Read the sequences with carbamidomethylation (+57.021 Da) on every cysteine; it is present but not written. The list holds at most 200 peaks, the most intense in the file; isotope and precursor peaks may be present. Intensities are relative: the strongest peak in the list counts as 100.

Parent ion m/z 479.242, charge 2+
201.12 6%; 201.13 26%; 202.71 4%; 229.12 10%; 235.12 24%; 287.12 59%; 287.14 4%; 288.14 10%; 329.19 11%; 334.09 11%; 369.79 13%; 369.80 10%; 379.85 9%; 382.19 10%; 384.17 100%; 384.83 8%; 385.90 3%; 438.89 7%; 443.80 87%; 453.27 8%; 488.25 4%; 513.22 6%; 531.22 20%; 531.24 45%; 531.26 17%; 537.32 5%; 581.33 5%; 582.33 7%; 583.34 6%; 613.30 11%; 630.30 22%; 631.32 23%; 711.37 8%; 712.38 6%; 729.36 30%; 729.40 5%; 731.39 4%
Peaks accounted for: 287.12 y2+ | 384.17 y3+ | 531.24 y4+ | 630.30 y5+ | 729.36 y6+ | 229.12 b2+ | 201.12 a2+ | 382.19 int(FPH)
Putative peptide: DIVVFPHM, 90%
Mods: none
Elemental formula: C45H68N10O11S
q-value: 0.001
Protein: Lon protease (lon, B8GX12)
Observed mass: 956.469 Da
Order not shown by the fragments: D1-I2, H7-M8

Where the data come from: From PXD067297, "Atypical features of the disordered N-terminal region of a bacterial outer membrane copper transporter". Species sampled: Caulobacter vibrioides NA1000. Recorded for this sample: strain: NA1000; medium: PYE. Digestion of the proteins employed trypsin. Data acquired on timsTOF Pro.